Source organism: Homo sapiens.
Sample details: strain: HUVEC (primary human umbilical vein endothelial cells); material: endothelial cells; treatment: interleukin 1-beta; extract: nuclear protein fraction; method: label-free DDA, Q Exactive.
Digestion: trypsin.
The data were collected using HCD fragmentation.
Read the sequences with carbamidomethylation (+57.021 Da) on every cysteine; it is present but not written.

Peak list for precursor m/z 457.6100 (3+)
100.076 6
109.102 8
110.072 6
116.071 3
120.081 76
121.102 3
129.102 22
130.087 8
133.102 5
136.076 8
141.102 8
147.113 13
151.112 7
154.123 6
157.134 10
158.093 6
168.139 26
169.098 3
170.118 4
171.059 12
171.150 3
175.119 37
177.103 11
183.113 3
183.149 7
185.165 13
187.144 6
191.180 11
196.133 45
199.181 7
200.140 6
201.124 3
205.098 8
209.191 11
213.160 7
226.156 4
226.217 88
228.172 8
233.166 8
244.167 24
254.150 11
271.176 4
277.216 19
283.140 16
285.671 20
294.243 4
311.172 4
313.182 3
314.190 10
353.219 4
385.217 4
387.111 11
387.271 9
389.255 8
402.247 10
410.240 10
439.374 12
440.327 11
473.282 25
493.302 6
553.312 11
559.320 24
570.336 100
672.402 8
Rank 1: LVGFISAIPANIR
Reliability: strong
Other candidates: none found
Modified residues: none; Monoisotopic mass: 1369.8082 Da; Matched intensity: 37%; From protein: Glycylpeptide N-tetradecanoyltransferase 2 (NMT2, O60551); Organism: Homo sapiens; Neutral mass: 1369.808 Da; Stretches of unproven order: L1-V2, G3-I8, N11-I12
Labelled peaks:
100.076 6 ?
109.102 8 ?
110.072 6 ?
116.071 3 ?
120.081 76 imm F
121.102 3 ?
129.102 22 ?
130.087 8 ?
133.102 5 ?
136.076 8 ?
141.102 8 ?
147.113 13 ?
151.112 7 ?
154.123 6 ?
157.134 10 ?
158.093 6 y1-NH3
168.139 26 ?
169.098 3 ?
170.118 4 ?
171.059 12 ?
171.150 3 ?
175.119 37 y1
177.103 11 ?
183.113 3 ?
183.149 7 ?
185.165 13 a2
187.144 6 ?
191.180 11 ?
196.133 45 ?
199.181 7 ?
200.140 6 ?
201.124 3 ?
205.098 8 ?
209.191 11 ?
213.160 7 b2
226.156 4 ?
226.217 88 ?
228.172 8 ?
233.166 8 ?
244.167 24 ?
254.150 11 ?
271.176 4 y2-NH3
277.216 19 ?
283.140 16 int PAN
285.671 20 y5++
294.243 4 ?
311.172 4 ?
313.182 3 ?
314.190 10 ?
353.219 4 int AIPA
385.217 4 y3-NH3
387.111 11 ?
387.271 9 ?
389.255 8 ?
402.247 10 y3
410.240 10 ?
439.374 12 ?
440.327 11 ?
473.282 25 y4
493.302 6 ?
553.312 11 y5-NH3
559.320 24 ?
570.336 100 y5
672.402 8 ?